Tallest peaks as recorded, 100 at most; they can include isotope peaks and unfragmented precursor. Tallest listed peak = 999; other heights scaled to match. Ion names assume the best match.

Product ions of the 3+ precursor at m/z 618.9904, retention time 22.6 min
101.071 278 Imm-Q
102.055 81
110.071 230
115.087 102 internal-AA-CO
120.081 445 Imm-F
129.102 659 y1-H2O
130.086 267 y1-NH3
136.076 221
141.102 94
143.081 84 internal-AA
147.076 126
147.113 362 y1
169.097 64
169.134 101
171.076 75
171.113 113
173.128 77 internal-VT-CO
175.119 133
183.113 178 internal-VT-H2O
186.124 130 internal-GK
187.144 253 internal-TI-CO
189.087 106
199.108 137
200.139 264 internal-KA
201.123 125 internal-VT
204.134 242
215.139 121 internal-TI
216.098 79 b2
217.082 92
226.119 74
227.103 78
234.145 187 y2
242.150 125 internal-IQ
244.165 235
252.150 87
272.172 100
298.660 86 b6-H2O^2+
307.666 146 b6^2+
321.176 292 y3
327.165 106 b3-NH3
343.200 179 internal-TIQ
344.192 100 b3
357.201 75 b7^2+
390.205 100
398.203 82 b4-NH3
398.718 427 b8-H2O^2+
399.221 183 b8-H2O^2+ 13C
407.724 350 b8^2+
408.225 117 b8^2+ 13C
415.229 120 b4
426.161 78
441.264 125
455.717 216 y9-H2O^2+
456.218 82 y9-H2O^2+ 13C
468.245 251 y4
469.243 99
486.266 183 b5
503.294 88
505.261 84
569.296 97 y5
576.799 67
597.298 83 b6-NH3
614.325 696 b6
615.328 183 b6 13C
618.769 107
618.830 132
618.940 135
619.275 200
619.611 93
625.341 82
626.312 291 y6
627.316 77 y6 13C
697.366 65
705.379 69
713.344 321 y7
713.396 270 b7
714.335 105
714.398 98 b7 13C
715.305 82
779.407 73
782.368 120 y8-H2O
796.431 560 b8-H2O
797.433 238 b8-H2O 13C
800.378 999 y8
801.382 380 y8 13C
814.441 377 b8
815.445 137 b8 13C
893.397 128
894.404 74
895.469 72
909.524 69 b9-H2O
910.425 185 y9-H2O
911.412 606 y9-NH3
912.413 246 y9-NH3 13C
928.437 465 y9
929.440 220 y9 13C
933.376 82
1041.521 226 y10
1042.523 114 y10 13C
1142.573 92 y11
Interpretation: (+57.02)-TGKAAQVTIQSSGTFSSK, uncertain, 50%; else TGK(+57.02)AAQVTIQSSGTFSSK, outside chance, 15%
Neutral mass: 1853.949 Da

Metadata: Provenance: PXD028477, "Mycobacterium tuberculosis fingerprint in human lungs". The study's record names Homo sapiens and Mycobacterium tuberculosis H37Rv. Sample details: material: exhaled breath condensate; extract: total protein, trypsin digest. The digestion used trypsin. Analysis was carried out on Q Exactive HF-X.